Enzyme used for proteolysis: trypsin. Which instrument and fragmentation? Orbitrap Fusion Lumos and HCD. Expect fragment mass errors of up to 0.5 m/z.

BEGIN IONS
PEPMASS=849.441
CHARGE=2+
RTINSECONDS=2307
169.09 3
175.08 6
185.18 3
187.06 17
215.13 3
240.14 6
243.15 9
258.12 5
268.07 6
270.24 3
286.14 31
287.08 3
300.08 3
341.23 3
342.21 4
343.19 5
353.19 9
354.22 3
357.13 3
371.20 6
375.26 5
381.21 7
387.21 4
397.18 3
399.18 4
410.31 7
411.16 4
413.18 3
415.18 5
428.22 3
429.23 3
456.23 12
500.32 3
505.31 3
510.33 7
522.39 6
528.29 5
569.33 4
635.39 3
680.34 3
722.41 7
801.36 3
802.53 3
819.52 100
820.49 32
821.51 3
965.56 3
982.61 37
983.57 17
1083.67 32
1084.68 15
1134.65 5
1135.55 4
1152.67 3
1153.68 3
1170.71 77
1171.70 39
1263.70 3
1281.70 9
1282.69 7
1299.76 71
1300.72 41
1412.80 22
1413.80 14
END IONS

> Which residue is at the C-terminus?
Arginine, symbol R.

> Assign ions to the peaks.
175.08 y1+ +R; 375.26 y3+ +TV; 522.39 y4+ +F; 635.39 y5+ +I; 722.41 y6+ +S; 819.52 y7+ +P; 410.31 y7++; 982.61 y8+ +Y; 1083.67 y9+ +T; 1170.71 y10+ +S; 1299.76 y11+ +E; 1412.80 y12+ +I; 187.06 b2+ +EG; 286.14 b3+ +V; 399.18 b4+ +I; 528.29 b5+ +E; 505.31 y4-NH3+; 965.56 y8-NH3+; 1152.67 y10-H2O+; 1281.70 y11-H2O+; 169.09 b2-H2O+; 381.21 b4-H2O+; 510.33 b5-H2O+; 258.12 a3+; 371.20 a4+; 500.32 a5+; 820.49 y7+ isotope; 983.57 y8+ isotope; 1084.68 y9+ isotope; 1171.70 y10+ isotope; 1300.72 y11+ isotope; 1413.80 y12+ isotope

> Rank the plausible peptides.
EGVIESTYPSIFTVR
Match confidence: almost certain, 99%

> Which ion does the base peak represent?
The annotation at m/z 819.52 is y7+, which stands for the last 7 residues (PSIFTVR), charge 1+.